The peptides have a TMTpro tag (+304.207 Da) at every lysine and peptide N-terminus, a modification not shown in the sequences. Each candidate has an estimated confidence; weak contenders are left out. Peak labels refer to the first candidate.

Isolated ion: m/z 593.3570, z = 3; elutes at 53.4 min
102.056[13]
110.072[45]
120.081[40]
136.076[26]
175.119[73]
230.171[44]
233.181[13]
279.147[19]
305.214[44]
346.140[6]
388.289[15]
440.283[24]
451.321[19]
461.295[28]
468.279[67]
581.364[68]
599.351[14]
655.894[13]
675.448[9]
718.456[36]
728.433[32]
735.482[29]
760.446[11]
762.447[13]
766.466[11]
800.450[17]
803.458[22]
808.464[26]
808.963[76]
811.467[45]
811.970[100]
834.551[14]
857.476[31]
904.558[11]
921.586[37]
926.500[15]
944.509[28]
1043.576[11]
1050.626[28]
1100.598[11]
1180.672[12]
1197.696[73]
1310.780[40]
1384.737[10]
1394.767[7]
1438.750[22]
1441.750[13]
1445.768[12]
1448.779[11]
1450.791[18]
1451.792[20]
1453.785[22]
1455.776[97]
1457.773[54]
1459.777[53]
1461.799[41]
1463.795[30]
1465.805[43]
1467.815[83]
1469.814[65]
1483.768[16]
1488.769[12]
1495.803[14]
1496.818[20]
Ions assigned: 175.119 = y1 +R; 735.482 = y4 +GAK; 834.551 = y5 +V; 921.586 = y6 +S; 461.295 = y6++; 1050.626 = y7 +E; 1197.696 = y8 +F; 599.351 = y8++; 1310.780 = y9 +I; 655.894 = y9++; 468.279 = b1 +Y; 581.364 = b2 +I; 728.433 = b3 +F; 857.476 = b4 +E; 944.509 = b5 +S; 1043.576 = b6 +V; 1100.598 = b7 +G; 718.456 = y4-NH3; 904.558 = y6-NH3; 1180.672 = y8-NH3; 926.500 = b5-H2O; 440.283 = a1; 102.056 = Imm-E; 120.081 = Imm-F; 136.076 = Imm-Y; 305.214 = intact tag
Peptide call: YIFESVGAKR
Est. probability: 99%
Modified residues: only the fixed ones
Molecular formula: C70[13C]14H134N16[15N]4O21
Backbone bonds with an ion: 8 of 9
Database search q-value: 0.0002
Source protein: Myosin-binding protein C, cardiac-type (Mybpc3, O70468)
Protein's organism: Mus musculus
Order not fixed by the main ion series: A8-K9

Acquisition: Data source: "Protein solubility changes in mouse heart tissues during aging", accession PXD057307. The sample was taken from Mus musculus. The sample: material: heart tissue; fraction: 40. Proteolysis: trypsin. Instrument = Q Exactive HF; fragmentation = HCD.